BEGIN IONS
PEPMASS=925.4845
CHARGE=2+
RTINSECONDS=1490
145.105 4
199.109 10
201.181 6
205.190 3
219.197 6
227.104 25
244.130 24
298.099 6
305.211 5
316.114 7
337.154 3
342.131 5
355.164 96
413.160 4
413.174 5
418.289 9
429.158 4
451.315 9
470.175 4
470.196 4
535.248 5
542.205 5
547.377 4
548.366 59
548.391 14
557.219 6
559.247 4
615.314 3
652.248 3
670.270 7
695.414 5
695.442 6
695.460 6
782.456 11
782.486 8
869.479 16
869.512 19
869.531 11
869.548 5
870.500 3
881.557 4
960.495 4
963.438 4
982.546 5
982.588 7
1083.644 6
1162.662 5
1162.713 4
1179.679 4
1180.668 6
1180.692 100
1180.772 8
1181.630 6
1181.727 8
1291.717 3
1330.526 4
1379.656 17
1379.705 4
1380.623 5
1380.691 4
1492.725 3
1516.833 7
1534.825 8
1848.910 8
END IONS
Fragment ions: 451.315 y1 +K[iTRAQ8plex] | 548.366 y2 +P | 695.442 y3 +F | 782.486 y4 +S | 869.512 y5 +S | 982.588 y6 +L | 1083.644 y7 +T | 1180.692 y8 +P | 1534.825 y11 +PEQ | 316.114 b3 +[Acetyl]-ASD | 413.160 b4 +P | 542.205 b5 +E | 670.270 b6 +Q | 1162.662 y8-H2O | 1291.717 y9-NH3 | 1516.833 y11-H2O | 298.099 b3-H2O | 652.248 b6-H2O | 963.438 b9-H2O | 199.109 int. PT | 227.104 int. PE | 342.131 int. DPE | 355.164 int. PEQ | 305.211 tag ion
Match: [Acetyl]-ASDPEQPTLSSFPK[iTRAQ8plex], 99%
Mass error: +7.1 ppm
Intensity explained: 62%
Cleavages seen: 11 of 13
Neutral mass: 1848.954 Da
Residues whose order the peaks leave open: A1-D3

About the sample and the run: Species of origin: Arachis hypogaea. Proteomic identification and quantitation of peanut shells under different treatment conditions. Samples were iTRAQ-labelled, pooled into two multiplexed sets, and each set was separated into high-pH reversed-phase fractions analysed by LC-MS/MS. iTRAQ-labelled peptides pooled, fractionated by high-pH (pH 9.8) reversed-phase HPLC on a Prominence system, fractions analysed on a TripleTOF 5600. The sample: run type: fraction series; material: shell; extract: high-pH reversed-phase peptide fraction; itraq channels: mixed treatment conditions. Enzymatic digestion was performed using trypsin. MS instrument: TripleTOF 5600.